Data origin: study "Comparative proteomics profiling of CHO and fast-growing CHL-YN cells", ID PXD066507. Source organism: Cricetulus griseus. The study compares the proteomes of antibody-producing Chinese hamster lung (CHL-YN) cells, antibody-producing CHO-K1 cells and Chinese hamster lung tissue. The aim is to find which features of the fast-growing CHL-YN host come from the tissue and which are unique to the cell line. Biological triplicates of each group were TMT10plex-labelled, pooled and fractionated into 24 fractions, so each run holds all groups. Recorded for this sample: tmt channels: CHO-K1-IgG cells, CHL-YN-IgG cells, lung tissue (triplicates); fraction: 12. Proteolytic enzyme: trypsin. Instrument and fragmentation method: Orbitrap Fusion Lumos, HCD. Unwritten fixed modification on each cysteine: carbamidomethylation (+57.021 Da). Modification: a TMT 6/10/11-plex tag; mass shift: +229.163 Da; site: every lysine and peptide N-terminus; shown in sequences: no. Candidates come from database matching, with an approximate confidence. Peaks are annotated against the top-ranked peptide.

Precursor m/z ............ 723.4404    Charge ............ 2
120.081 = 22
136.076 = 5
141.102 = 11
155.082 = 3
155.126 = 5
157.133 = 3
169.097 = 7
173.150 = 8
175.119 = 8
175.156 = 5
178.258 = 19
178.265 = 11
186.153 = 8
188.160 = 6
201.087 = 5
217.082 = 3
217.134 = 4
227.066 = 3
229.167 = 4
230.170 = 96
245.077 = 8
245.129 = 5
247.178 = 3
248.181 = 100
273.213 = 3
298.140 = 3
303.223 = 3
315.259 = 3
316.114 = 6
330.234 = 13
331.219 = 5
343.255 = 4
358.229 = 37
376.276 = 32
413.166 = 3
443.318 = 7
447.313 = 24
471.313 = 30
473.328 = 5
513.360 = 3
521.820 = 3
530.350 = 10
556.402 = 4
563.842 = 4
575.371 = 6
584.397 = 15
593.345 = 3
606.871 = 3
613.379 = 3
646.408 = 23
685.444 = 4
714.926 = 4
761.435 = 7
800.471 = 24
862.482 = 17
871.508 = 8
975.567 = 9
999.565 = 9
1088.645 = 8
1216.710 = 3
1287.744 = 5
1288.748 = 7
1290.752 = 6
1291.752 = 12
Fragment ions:
| m/z | ion |
|---|---|
| 376.276 | y1 +K |
| 447.313 | y2 +A |
| 575.371 | y3 +Q |
| 646.408 | y4 +A |
| 761.435 | y5 +D |
| 862.482 | y6 +T |
| 975.567 | y7 +I |
| 1088.645 | y8 +L |
| 358.229 | b1 +Q |
| 471.313 | b2 +L |
| 584.397 | b3 +I |
| 685.444 | b4 +T |
| 800.471 | b5 +D |
| 871.508 | b6 +A |
| 999.565 | b7 +Q |
| 330.234 | a1 |
| 443.318 | a2 |
| 556.402 | a3 |
| 714.926 | parent-17(2+) |
| 230.170 | cleaved tag |
Peptide: QLITDAQAK (0.99)
Mods: only the fixed ones | Chemical formula: C58[13C]8H114N14[15N]2O19 | Error: +0.5 ppm | Matched intensity: 52% | Backbone bonds with an ion: 8 of 8 | Precursor neutral mass: 1444.866 Da